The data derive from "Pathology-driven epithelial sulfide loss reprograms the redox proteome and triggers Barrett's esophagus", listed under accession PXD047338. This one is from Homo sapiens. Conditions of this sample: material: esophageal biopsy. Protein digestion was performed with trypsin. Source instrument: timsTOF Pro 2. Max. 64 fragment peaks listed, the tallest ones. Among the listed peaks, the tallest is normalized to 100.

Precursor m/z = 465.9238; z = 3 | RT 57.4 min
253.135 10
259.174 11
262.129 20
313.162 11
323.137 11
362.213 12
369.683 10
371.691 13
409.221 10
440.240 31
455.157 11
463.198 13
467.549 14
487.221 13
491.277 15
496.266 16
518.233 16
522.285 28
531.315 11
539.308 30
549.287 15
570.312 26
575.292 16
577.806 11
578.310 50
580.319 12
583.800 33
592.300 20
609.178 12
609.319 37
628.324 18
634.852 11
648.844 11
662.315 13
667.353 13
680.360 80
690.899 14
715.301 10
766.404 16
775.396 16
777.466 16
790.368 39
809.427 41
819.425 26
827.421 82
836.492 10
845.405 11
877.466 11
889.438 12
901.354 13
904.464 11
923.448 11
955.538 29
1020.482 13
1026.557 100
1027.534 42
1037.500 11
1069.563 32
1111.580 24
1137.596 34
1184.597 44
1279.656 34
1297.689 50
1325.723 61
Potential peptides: {"VLNNKFASFIDK": 0.99}
PTMs: none | Calculated mass: 1394.7558 Da | Precursor mass error: -4.5 ppm | Intensity explained: 29% | Bonds covered: 8 of 11 | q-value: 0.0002 | Neutral mass: 1394.750 Da | Order not shown by the fragments: F9-K12
Ion assignments:
253.135 10 y4-17^2+
259.174 11 ?
262.129 20 ?
313.162 11 ?
323.137 11 ?
362.213 12 ?
369.683 10 ?
371.691 13 ?
409.221 10 ?
440.240 31 ?
455.157 11 ?
463.198 13 ?
467.549 14 ?
487.221 13 ?
491.277 15 ?
496.266 16 ?
518.233 16 ?
522.285 28 y4
531.315 11 ?
539.308 30 ?
549.287 15 ?
570.312 26 ?
575.292 16 ?
577.806 11 ?
578.310 50 ?
580.319 12 ?
583.800 33 y10-17^2+
592.300 20 y10^2+
609.178 12 ?
609.319 37 y5
628.324 18 ?
634.852 11 ?
648.844 11 y11^2+
662.315 13 ?
667.353 13 ?
680.360 80 y6
690.899 14 ?
715.301 10 ?
766.404 16 ?
775.396 16 ?
777.466 16 ?
790.368 39 ?
809.427 41 y7-18
819.425 26 ?
827.421 82 y7
836.492 10 ?
845.405 11 ?
877.466 11 ?
889.438 12 ?
901.354 13 ?
904.464 11 ?
923.448 11 ?
955.538 29 y8
1020.482 13 ?
1026.557 100 ?
1027.534 42 ?
1037.500 11 ?
1069.563 32 y9
1111.580 24 ?
1137.596 34 ?
1184.597 44 ?
1279.656 34 y11-17
1297.689 50 ?
1325.723 61 ?